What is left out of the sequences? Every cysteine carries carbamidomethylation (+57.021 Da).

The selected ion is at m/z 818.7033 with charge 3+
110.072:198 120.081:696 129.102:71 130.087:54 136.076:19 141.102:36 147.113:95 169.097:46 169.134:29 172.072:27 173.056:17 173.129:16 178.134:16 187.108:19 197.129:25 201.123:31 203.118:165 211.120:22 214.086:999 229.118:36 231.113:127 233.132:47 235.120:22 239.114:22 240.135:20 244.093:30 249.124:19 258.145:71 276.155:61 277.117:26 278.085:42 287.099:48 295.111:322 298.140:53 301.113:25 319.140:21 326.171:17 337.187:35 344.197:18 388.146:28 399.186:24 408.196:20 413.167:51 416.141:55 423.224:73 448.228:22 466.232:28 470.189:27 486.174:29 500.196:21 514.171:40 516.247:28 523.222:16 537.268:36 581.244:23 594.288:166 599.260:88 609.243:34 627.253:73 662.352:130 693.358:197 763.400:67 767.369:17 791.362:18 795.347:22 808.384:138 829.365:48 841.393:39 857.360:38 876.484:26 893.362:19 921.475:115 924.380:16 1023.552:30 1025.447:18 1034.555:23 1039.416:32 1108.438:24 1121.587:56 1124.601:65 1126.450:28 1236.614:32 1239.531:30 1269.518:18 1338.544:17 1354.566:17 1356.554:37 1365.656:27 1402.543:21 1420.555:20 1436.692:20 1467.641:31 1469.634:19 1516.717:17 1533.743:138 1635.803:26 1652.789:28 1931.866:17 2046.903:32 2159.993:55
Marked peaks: H immonium = 110.072 | F immonium = 120.081 | y_1-H2O = 129.102 | y_1-NH3 = 130.087 | internal-PA-CO = 141.102 | y_1 = 147.113 | internal-PA = 169.097 | internal-GN = 172.072 | internal-SI-CO = 173.129 | internal-SI = 201.123 | internal-TH-CO = 211.120 | internal-ID = 229.118 | b_2-CH4SO = 231.113 | internal-HP = 235.120 | internal-TH = 239.114 | internal-FE-CO = 249.124 | y_2-H2O = 258.145 | y_2 = 276.155 | internal-FE = 277.117 | b_2 = 295.111 | internal-PAE = 298.140 | internal-GNF = 319.140 | b_3-CH4SO = 344.197 | b_3 = 408.196 | internal-PAED = 413.167 | y_3 = 423.224 | internal-PAEDS = 500.196 | internal-DCTH = 514.171 | b_4 = 523.222 | y_4 = 537.268 | y_5 = 594.288 | y_6 = 693.358 | y_14 2+ = 767.369 | y_7-NH3 = 791.362 | y_7 = 808.384 | b_7-CH4SO = 857.360 | y_8 = 921.475 | b_9-CH4SO = 1025.447 | y_9 = 1034.555 | y_10 = 1121.587 | y_11 = 1236.614 | b_11-CH4SO = 1269.518 | b_12-CH4SO = 1356.554 | y_12 = 1365.656 | b_12-H2O = 1402.543 | b_12 = 1420.555 | y_13 = 1436.692 | b_13-CH4SO = 1469.634 | y_14-NH3 = 1516.717 | y_14 = 1533.743 | y_15-H2O = 1652.789 | y_17 = 1931.866 | y_18 = 2046.903 | y_19 = 2159.993
Possible sequences:
* FM[+15.9949]IDCTHPAEDSILDVGNFEK (0.99)
Monoisotopic mass: 2453.0879 Da
Mass error: +0.1 ppm
Bonds covered: 17 of 20
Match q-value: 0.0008
Protein's organism: Spodoptera frugiperda
Measured neutral mass: 2453.088 Da

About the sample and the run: Organisms in this study: Spodoptera frugiperda and Trichoplusia ni. Sample details: strain: Sf21; material: cells; extract: tryptic peptides, high pH reversed-phase prefractionated; method: MaxQuant Andromeda peak list, HCD FTMS. Proteins were digested with trypsin. Processing: isotope clusters collapsed and converted to charge 1; other peaks left as measured.